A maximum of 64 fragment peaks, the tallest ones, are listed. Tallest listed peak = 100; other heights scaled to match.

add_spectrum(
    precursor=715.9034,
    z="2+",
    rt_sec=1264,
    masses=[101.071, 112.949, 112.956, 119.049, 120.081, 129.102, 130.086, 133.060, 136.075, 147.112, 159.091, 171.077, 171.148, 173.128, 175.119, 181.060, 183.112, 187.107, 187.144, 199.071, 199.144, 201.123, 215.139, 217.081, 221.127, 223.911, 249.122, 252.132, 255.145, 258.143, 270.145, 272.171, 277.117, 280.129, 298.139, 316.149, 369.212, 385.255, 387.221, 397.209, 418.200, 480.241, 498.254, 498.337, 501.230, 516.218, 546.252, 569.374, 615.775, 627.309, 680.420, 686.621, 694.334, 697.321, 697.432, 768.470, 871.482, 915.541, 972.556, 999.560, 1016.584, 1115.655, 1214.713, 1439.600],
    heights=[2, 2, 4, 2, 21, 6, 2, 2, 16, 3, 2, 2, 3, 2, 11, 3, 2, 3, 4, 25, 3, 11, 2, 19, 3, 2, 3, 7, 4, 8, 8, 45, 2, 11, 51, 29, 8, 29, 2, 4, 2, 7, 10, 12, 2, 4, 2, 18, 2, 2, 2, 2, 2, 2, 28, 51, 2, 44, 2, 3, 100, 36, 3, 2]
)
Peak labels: 175.119 (y1 +R) | 272.171 (y2 +P) | 385.255 (y3 +L) | 498.337 (y4 +L) | 569.374 (y5 +A) | 697.432 (y6 +Q) | 768.470 (y7 +A) | 915.541 (y8 +F) | 1016.584 (y9 +T) | 1115.655 (y10 +V) | 1214.713 (y11 +V) | 217.081 (b2 +ES) | 316.149 (b3 +V) | 255.145 (y2-NH3) | 999.560 (y9-NH3) | 199.071 (b2-H2O) | 298.139 (b3-H2O) | 397.209 (b4-H2O) | 498.254 (b5-H2O) | 171.148 (internal-VV-CO) | 173.128 (internal-VT-CO) | 183.112 (internal-VT-H2O) | 187.107 (internal-SV) | 199.144 (internal-VV) | 201.123 (internal-VT) | 221.127 (internal-TF-CO) | 249.122 (internal-TF) | 387.221 (internal-SVVT) | 101.071 (Q immonium) | 120.081 (F immonium)
Peptide call: ESVVTFAQALLPR (high, 99%)
Chemical formula: C65H107N17O19 | Monoisotopic mass: 1429.7929 Da | Matched intensity: 81% | Bonds covered: 11 of 12 | Species: Dictyostelium discoideum | Precursor neutral mass: 1429.792 Da | Residues the ladder does not order: E1-S2

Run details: Species in the dataset: Dictyostelium discoideum and Salmonella enterica subsp. enterica serovar Typhimurium str. 14028S. Sample details: fraction: gel slice 7. The proteins had been digested by trypsin. Recorded with HCD fragmentation (instrument: Q Exactive).